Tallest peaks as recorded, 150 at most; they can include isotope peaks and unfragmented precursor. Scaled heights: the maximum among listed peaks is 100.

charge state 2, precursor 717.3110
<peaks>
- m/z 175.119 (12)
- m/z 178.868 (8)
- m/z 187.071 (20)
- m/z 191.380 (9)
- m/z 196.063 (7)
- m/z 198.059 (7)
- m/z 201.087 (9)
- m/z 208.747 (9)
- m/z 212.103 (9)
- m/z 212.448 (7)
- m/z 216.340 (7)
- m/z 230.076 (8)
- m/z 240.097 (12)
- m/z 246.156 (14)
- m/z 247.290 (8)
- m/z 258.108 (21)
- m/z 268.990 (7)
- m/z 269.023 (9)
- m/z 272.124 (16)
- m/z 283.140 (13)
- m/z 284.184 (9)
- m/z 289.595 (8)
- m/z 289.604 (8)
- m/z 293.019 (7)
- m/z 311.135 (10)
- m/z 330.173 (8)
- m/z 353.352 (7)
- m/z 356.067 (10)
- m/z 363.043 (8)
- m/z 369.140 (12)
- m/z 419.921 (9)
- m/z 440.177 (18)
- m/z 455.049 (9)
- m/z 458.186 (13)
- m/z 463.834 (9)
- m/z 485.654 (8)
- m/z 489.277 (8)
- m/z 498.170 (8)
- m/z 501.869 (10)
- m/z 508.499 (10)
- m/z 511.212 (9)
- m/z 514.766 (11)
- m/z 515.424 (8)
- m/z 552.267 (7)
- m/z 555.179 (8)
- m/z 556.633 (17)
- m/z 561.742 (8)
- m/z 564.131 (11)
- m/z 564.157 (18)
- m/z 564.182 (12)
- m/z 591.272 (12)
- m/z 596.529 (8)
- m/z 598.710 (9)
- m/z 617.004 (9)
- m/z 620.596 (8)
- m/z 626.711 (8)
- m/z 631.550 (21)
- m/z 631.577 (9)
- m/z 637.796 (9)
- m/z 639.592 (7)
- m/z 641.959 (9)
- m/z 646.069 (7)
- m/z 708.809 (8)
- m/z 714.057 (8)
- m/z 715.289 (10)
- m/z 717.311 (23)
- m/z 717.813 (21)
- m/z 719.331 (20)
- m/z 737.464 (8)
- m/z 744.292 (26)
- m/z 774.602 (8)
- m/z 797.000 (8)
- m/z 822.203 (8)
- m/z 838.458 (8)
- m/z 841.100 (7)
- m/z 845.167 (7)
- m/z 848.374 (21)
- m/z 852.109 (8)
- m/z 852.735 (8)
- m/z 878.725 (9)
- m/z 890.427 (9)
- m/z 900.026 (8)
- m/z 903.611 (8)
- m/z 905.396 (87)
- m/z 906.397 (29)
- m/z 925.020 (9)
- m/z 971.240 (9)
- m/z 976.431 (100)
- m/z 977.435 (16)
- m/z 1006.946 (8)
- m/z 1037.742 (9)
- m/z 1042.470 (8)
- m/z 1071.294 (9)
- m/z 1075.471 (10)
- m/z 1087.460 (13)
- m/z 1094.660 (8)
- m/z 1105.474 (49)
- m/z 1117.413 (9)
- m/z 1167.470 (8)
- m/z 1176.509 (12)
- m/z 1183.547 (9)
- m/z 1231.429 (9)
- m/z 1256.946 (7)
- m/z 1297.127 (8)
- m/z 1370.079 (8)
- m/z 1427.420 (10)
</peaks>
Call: EGAAEAGEQSEEAR
Chance of being right: 99%
Modified residues: none; Elemental formula: C55H88N18O27; Calculated monoisotopic mass: 1432.6066 Da; Intensity explained: 43%; Bond coverage: 10 of 13; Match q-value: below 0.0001; Neutral mass: 1432.607 Da; Stretches of unproven order: E1-G2, S10-E12
Peak annotations: y(1) 175.119, y(2) 246.156, y(5) 591.272, y(6) 719.331, y(7) 848.374, y(8) 905.396, y(9) 976.431, y(10) 1105.474, y(11) 1176.509, b(2) 187.071, b(3) 258.108, b(5) 458.186, b(8) 715.289, y(10)-H2O 1087.460, b(3)-H2O 240.097, b(4)-H2O 311.135, b(5)-H2O 440.177, b(6)-H2O 511.212, p²⁺ 717.311, internal AAE 272.124, p²⁺+i 717.813, y(8)+i 906.397, y(9)+i 977.435

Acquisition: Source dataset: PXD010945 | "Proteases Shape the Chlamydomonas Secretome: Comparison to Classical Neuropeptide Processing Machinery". The biological material was derived from Chlamydomonas reinhardtii. The sample: material: soluble secretome of mating gametes; extract: SDS-PAGE gel slice, tryptic digest. Digest: trypsin. The mass spectrometer was Orbitrap Fusion.